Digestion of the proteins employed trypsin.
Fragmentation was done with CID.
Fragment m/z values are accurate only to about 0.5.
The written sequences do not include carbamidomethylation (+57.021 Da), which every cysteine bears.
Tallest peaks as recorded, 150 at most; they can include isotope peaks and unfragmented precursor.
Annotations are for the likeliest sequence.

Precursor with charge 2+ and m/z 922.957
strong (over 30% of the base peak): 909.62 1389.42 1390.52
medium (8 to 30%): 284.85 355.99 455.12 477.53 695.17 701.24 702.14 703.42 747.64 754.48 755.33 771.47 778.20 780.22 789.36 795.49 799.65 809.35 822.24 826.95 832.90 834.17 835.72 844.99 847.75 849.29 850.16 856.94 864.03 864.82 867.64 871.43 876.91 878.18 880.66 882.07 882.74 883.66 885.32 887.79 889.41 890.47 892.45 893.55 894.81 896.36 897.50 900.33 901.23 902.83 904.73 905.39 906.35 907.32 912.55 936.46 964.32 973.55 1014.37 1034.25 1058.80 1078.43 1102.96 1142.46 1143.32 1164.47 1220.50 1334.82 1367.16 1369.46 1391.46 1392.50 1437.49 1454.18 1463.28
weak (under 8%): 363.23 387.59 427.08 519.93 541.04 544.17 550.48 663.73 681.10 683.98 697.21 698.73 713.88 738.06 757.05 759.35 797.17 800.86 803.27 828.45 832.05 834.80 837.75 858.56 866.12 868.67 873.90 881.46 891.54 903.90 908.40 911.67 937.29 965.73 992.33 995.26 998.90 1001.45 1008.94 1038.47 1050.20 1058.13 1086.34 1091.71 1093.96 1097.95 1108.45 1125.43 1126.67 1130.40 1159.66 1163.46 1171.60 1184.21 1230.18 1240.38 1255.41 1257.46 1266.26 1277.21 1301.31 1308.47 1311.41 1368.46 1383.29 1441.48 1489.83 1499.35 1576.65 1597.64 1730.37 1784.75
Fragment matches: 702.14 [y6], 849.29 [y7 +F], 936.46 [y8 +S], 1163.46 [y10 +NI], 1389.42 [y12 +PE], 695.17 [y12++], 355.99 [b3 +VQQ], 455.12 [b4 +V], 681.10 [b6 +PE], 795.49 [b7 +N], 995.26 [b9 +IS], 1142.46 [b10 +F], 778.20 [b7-NH3], 1125.43 [b10-NH3], 427.08 [a4], 937.29 [y8 13C]
Interpretation: VQQVPENISFPAEEEK as its M+1 isotope (0.70); or VQQVPEN(deam)ISFPAEEEK (0.15)
Precursor neutral mass: 1843.899 Da (M+1 peak)